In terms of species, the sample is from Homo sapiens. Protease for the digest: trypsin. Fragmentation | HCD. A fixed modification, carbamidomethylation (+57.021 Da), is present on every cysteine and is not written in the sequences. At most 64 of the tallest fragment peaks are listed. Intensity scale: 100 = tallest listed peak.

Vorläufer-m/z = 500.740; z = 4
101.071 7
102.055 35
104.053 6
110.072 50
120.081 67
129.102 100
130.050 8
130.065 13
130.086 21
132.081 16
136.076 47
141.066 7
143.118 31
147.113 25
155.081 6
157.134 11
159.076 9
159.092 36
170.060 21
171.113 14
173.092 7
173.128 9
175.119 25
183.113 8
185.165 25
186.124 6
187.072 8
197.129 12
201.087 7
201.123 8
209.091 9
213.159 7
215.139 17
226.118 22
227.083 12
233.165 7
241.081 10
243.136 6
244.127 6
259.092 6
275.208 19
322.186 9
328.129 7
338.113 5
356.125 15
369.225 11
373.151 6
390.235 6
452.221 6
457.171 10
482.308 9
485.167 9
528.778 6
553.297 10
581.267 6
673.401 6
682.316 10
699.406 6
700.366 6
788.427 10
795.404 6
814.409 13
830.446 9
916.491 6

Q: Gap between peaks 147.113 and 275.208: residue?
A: Taking the difference yields 128.095, in agreement with lysine (K), residue mass 128.095.

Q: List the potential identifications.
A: {"WGEEEAELNKNFYDKK": "99%"}

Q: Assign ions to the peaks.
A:
y1 147.113
y2 275.208
y3 390.235
y4 553.297
y5 700.366
y6 814.409
y8²⁺ 528.778
b3 373.151
y1-H2O 129.102
y1-NH3 130.086
imm(E) 102.055
imm(F) 120.081
imm(Y) 136.076
imm(W) 159.092

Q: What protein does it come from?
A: Cysteine--tRNA ligase, cytoplasmic (CARS1, P49589), residues 483 to 498.

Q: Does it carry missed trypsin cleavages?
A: 2, namely after K10 and K15.

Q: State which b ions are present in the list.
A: b3.

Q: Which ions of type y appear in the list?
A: y1, y2, y3, y4, y5, y6 and y8.